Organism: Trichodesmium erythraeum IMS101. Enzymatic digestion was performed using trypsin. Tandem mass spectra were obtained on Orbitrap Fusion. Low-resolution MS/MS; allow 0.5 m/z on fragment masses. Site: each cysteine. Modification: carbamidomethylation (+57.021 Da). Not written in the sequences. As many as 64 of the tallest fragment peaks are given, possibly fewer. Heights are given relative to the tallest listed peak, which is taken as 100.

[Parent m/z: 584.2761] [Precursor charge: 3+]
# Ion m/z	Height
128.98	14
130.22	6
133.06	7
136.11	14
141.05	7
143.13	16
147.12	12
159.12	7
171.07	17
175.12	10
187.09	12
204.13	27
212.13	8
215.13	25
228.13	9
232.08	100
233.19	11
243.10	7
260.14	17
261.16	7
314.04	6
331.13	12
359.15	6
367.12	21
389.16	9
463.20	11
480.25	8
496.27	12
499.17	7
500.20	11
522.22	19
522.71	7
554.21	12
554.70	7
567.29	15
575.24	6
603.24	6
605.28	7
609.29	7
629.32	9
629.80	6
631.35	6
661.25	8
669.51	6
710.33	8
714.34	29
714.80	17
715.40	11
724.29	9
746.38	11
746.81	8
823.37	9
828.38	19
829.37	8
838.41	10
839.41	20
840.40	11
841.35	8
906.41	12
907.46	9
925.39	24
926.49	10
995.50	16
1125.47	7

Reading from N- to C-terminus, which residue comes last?
Lysine, i.e. K.

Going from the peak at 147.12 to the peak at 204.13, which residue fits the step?
Difference 57.01, in line with glycine (G) (residue mass 57.02).

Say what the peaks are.
147.12  y1 +K
204.13  y2 +G
367.12  y3 +Y
480.25  y4 +L
609.29  y5 +E
724.29  y6 +D
823.37  y7 +V
554.21  y9++ +HM[Oxidation]
661.25  y11++ +VD
746.38  y13++ +AV
260.14  b2 +CV
331.13  b3 +A
187.09  y2-NH3
243.10  b2-NH3
133.06  a1
232.08  a2
136.11  imm(Y)

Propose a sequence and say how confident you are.
CVAVVDHM[Oxidation]VDELYGK (confident)

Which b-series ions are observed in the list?
b2 and b3.

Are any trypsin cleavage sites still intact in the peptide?
No site was missed.

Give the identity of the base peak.
m/z 232.08 represents a2, namely the first 2 residues (CV), charge 1+, minus CO.

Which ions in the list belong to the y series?
y1, y2, y3, y4, y5, y6, y7, y9, y11 and y13.